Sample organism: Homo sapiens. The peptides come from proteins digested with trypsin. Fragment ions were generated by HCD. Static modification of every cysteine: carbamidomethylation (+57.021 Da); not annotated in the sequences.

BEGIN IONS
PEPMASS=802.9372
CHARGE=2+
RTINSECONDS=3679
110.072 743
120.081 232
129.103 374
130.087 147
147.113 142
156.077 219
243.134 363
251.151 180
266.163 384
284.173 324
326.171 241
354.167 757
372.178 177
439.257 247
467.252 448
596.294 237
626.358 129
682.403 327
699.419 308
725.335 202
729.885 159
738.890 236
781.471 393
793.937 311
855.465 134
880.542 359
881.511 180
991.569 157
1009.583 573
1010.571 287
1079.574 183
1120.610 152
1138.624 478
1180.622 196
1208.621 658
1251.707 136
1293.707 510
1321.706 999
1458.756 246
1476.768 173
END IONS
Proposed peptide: [-17.0265]-QEILEEVVRELHK
Match confidence: 99%
Modified residues: cyclisation to pyroglutamate on the N-terminus | Chemical formula: C71H117N19O23 | Calculated monoisotopic mass: 1603.8570 Da | Precursor error: +1.8 ppm | Share of listed intensity explained: 86% | Cleavages seen: 10 of 12 | Taxon: Homo sapiens | Measured neutral mass: 1603.860 Da | Order not shown by the fragments: Q1-I3
Assignments: y1 (147.113), y2 (284.173), y5 (682.403), y6 (781.471), y7 (880.542), y8 (1009.583), y9 (1138.624), y10 (1251.707), y10^2+ (626.358), b3 (354.167), b4 (467.252), b5 (596.294), b6 (725.335), b9 (1079.574), b10 (1208.621), b11 (1321.706), b12 (1458.756), b12^2+ (729.885), y1-H2O (129.103), y1-NH3 (130.087), y2-H2O (266.163), y8-H2O (991.569), y9-H2O (1120.610), a3 (326.171), a4 (439.257), a10 (1180.622), a11 (1293.707), precursor-H2O^2+ (793.937), int(EI) (243.134), int(LH) (251.151), int(LEE) (372.178), H immonium (110.072)